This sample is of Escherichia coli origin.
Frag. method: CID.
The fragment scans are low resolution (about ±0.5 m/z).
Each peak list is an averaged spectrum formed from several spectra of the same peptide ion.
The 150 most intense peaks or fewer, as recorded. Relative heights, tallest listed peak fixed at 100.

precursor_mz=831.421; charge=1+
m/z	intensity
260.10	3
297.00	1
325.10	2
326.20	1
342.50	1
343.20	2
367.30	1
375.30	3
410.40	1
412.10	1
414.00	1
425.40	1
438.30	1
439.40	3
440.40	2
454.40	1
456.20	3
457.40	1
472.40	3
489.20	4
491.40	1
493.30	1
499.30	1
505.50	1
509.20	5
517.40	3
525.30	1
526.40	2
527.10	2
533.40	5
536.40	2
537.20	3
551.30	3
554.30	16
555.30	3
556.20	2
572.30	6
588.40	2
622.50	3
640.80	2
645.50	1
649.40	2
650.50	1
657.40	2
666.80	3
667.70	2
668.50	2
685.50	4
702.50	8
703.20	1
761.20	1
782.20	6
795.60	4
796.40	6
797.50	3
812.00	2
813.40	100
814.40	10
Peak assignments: 554.30 = b6-H2O+, 813.40 = p-H2O+, 555.30 = b6-H2O+ M+1
Ranked matches: {"EGGVNDLK": "secure, 99%"}
Mods: none
Explained intensity: 47%
Protein: N-acetylmuramic acid 6-phosphate etherase (murQ, P76535)
Residues: 118-125
Protein's organism: Escherichia coli